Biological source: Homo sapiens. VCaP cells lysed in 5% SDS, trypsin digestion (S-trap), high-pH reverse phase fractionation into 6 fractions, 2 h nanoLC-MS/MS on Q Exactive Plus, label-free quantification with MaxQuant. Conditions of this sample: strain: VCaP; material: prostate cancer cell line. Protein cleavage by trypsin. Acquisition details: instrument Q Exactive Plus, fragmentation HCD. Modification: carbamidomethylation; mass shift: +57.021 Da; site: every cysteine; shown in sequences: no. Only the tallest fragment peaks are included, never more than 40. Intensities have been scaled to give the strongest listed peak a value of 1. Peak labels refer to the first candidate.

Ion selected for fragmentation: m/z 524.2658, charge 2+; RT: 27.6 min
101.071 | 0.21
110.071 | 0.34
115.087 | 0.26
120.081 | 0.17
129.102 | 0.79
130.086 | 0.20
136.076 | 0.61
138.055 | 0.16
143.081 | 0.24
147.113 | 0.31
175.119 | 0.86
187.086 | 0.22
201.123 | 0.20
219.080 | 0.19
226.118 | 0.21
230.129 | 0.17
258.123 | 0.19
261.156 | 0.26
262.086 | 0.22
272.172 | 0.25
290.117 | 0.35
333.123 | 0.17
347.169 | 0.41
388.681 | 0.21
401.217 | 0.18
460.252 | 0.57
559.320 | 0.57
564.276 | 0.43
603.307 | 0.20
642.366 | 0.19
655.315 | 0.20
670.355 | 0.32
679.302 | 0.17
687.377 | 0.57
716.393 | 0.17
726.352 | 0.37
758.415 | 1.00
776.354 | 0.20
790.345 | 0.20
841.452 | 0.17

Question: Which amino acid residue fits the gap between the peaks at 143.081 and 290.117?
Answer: It works out to 147.036, which fits methionine (M) with oxidation (residue mass 147.035).

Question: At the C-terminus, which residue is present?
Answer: R, that is, arginine.

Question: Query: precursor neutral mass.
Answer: 1046.517 Da = 2 × (m/z − 1.00728).

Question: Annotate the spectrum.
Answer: 175.119 = y1; 347.169 = y3; 460.252 = y4; 559.320 = y5; 687.377 = y6; 758.415 = y7; 143.081 = b2; 290.117 = b3; 670.355 = y6-NH3; 841.452 = y8-CH4SO; 226.118 = b3-CH4SO; 115.087 = a2; 219.080 = int. AM(ox); 101.071 = immonium Q

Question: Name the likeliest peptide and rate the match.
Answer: AAM(ox)AQVIGDR
Probability: 99%

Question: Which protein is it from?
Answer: N-acylethanolamine-hydrolyzing acid amidase (NAAA, Q02083), residues 62 to 71.

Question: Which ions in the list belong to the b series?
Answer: b2 and b3.

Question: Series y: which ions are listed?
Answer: y1, y3, y4, y5, y6 and y7.

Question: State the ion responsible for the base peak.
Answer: The peak at m/z 758.415 comes from y7, that is, the last 7 residues (AQVIGDR), charge 1+.